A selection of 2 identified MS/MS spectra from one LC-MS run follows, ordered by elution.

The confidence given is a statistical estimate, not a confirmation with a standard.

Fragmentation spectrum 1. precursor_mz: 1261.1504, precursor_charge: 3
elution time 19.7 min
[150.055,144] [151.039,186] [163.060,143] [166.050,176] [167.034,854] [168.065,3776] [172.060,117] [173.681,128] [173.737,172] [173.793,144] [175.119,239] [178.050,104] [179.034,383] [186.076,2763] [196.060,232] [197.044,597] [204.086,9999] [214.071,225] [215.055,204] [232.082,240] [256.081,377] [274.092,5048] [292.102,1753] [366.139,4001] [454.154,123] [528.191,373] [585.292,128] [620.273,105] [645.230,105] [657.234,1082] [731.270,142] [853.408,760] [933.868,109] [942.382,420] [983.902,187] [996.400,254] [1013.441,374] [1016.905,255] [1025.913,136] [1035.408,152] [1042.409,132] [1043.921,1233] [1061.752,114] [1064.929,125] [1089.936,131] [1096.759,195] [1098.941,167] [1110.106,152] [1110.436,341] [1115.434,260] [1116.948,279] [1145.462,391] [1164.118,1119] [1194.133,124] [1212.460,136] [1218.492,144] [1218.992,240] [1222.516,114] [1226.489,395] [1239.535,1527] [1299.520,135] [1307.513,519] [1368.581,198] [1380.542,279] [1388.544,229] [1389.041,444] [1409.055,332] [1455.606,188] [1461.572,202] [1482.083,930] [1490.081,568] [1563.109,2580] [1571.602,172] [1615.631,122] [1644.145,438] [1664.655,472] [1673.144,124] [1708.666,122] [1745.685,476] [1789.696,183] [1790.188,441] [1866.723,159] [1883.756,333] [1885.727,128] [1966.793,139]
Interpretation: GPN(HexNAc4Hex4Fuc1NeuAc1)C(cam)SEPEC(cam)PGNC(cam)HLR [90%]
Matched intensity: 69%
Bonds covered: 8 of 15
Measured neutral mass: 3780.429 Da
Order not fixed by the main ion series: G1-N3, P7-E8, P10-N12, C13-L15
Assignments:
  168.065 HexNAc-2H2O oxonium
  175.119 y1
  186.076 HexNAc-H2O oxonium
  204.086 HexNAc oxonium
  274.092 NeuAc-H2O oxonium
  292.102 NeuAc oxonium
  366.139 HexHexNAc oxonium
  528.191 Hex2HexNAc oxonium
  585.292 y4
  620.273 y10^2
  645.230 b6
  657.234 HexHexNAcNeuAc oxonium
  853.408 y7
  942.382 Y0^2
  1013.441 y8
  1043.921 Y1^2
  1116.948 Y1+Fuc^2
  1145.462 Y2^2
  1218.492 Y2+Fuc^2
  1218.992 Y2+Fuc^2 iso1
  1222.516 y10-NH3
  1226.489 Y3^2
  1239.535 y10
  1307.513 Y4^2
  1368.581 y11
  1388.544 Y5^2
  1389.041 Y5^2 iso1
  1455.606 y12
  1615.631 y13
  1883.756 Y0

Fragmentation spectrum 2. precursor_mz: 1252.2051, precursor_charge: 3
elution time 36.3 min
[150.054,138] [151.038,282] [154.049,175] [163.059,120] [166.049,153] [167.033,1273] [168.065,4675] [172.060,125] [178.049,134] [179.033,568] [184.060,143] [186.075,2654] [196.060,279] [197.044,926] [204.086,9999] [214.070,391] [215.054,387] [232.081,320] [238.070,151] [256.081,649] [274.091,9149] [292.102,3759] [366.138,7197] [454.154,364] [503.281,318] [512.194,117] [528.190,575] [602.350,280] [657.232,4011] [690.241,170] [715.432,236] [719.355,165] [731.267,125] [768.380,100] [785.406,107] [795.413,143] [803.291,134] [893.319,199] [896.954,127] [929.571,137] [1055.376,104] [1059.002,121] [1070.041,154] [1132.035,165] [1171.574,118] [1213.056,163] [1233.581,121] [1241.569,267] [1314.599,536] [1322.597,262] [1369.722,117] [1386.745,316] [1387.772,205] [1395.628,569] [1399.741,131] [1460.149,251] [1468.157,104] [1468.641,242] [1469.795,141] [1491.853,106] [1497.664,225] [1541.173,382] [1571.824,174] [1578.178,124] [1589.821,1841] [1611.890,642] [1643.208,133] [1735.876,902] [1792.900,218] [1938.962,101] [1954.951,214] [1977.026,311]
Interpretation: EVNDTLLVNELK plus an N-glycan near 2368 Da; its composition is open [90%]
Measured neutral mass: 3753.593 Da
Assignments:
  168.065 HexNAc-2H2O oxonium
  186.075 HexNAc-H2O oxonium
  204.086 HexNAc oxonium
  274.091 NeuAc-H2O oxonium
  292.102 NeuAc oxonium
  366.138 HexHexNAc oxonium
  503.281 y4
  512.194 HexHexNAcFuc oxonium
  528.190 Hex2HexNAc oxonium
  602.350 y5
  657.232 HexHexNAcNeuAc oxonium
  715.432 y6
  768.380 b7-NH3
  785.406 b7
  795.413 Y1^2
  896.954 Y2^2
  929.571 y8
  1059.002 Y4^2
  1386.745 Y0
  1589.821 Y1
  1735.876 Y1+Fuc
  1792.900 Y2
  1938.962 Y2+Fuc
  1954.951 Y3

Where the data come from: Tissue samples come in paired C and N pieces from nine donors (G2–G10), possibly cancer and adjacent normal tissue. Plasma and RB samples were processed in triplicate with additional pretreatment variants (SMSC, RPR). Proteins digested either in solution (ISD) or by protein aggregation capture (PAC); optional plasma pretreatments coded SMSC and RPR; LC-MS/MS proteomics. Protease for the digest: trypsin. Fragmentation method: HCD.